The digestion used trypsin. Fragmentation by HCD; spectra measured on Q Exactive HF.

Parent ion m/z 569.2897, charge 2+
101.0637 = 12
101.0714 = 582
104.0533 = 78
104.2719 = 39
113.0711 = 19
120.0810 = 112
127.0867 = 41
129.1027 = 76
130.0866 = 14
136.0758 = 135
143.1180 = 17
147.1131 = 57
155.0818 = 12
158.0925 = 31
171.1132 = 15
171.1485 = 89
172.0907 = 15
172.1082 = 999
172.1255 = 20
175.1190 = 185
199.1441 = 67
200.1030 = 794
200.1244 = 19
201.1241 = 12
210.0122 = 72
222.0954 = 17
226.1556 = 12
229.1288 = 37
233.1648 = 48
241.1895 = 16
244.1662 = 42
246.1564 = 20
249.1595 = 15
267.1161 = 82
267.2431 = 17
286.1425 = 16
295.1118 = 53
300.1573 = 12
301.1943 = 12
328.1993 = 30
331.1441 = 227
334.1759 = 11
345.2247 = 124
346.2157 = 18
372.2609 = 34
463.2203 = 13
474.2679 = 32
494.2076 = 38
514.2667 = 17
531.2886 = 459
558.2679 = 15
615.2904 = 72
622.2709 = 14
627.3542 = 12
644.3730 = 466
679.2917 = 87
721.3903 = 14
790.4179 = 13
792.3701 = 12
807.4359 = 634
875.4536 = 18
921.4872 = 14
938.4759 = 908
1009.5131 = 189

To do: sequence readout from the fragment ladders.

The precursor sits at m/z 569.2897 with charge 2+, so the neutral mass is 1136.565 Da.

y ions: C-terminus first, starting mass water plus a proton (19.018):
y1 175.1190: +156.1012 = R
y2 246.1564: +71.0374 = A
y3 345.2247: +99.0683 = V
y4 474.2679: +129.0432 = E
y5 531.2886: +57.0207 = G
y6 644.3730: +113.0844 = L/I
y7 807.4359: +163.0629 = Y
y8 938.4759: +131.0400 = M
y9 1009.5131: +71.0372 = A
From the last y ion to the intact peptide (MH+): 128.06 = A with the terminal +57.02

b ions: N-terminus first, starting mass one proton (1.007):
b2 200.1030: +199.0957 = tentatively A + Q, order unknown
b3 331.1441: +131.0411 = M
b4 494.2076: +163.0635 = Y

Result: [Carbamidomethyl]-AAMYLGEVAR, 1136.565 Da (calculated). The ladders do not distinguish L from I.

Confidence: 85%
Annotation:
- 175.12: y1
- 246.16: y2
- 345.22: y3
- 474.27: y4
- 531.29: y5
- 644.37: y6
- 807.44: y7
- 938.48: y8
- 1009.51: y9
- 200.10: b2
- 331.14: b3
- 494.21: b4
- 158.09: y1-NH3
- 229.13: y2-NH3
- 328.20: y3-NH3
- 514.27: y5-NH3
- 101.07: a1
- 172.11: a2
- 143.12: internal LG-CO
- 171.11: internal LG
- 267.12: internal MY-CO
- 286.14: internal GEV
- 295.11: internal MY
- 300.16: internal LGE
- 334.18: internal YLG
- 463.22: internal YLGE
- 104.05: Imm-M
- 136.08: Imm-Y